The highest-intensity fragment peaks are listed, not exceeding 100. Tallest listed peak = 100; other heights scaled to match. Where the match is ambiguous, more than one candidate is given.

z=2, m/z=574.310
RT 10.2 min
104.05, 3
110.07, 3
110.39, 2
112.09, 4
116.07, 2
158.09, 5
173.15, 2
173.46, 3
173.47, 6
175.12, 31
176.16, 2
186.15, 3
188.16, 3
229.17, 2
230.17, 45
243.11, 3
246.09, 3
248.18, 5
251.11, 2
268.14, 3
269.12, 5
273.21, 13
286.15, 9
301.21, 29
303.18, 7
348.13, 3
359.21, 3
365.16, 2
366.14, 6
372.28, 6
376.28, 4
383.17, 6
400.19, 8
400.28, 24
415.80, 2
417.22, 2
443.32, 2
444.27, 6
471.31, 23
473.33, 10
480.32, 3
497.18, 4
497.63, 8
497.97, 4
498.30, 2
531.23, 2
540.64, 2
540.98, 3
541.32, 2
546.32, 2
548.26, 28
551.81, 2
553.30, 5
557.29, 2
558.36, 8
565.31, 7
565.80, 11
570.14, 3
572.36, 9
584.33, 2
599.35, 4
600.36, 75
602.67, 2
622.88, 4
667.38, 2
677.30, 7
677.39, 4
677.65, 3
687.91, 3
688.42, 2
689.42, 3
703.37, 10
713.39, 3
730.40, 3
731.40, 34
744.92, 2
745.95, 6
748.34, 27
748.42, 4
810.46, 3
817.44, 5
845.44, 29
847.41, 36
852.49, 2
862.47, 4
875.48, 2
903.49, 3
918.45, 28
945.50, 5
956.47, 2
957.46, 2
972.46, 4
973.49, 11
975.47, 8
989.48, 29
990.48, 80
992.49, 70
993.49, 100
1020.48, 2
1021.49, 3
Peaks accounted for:
m/z 600.36: b4
m/z 230.17: tag ion
m/z 847.41: y7
m/z 731.40: b5
m/z 175.12: y1
m/z 845.44: b6
m/z 301.21: b1
m/z 548.26: y4
m/z 748.34: y6
m/z 400.28: b2
m/z 471.31: b3
m/z 273.21: a1
m/z 973.49: b7
m/z 565.80: parent-NH3^2+
m/z 572.36: a4
m/z 286.15: y2-NH3
m/z 400.19: y3-NH3
m/z 303.18: y2
m/z 677.30: y5
m/z 565.31: parent-H2O^2+
m/z 372.28: a2
m/z 945.50: a7
m/z 158.09: y1-NH3
m/z 817.44: a6
m/z 112.09: immonium R-NH3
m/z 243.11: int(NQ)
m/z 246.09: int(MN)
m/z 713.39: b5-H2O
m/z 104.05: immonium M
m/z 531.23: y4-NH3
m/z 417.22: y3
m/z 443.32: a3
m/z 956.47: b7-NH3
ID: [TMT6plex]-AVAEMNQR
Estimated confidence: 0.99
Other contenders: none close
Explained intensity: 49%; Bonds covered: 7 of 7; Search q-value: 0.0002; From protein: Polyadenylate-binding protein (CTHT_0042990, G0SAP2); Neutral mass: 1146.605 Da

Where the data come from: organism=Thermochaetoides thermophila. Recorded for this sample: strain: CGMCC 3.17990; material: mycelium; medium: CCM medium; time: 3 days growth; temperature: 30, 50 and 55 °C mixed in one TMT set; fraction: 15. Proteins were subjected to digestion with trypsin. The instrument in this experiment was Q Exactive Plus; ions were fragmented by HCD.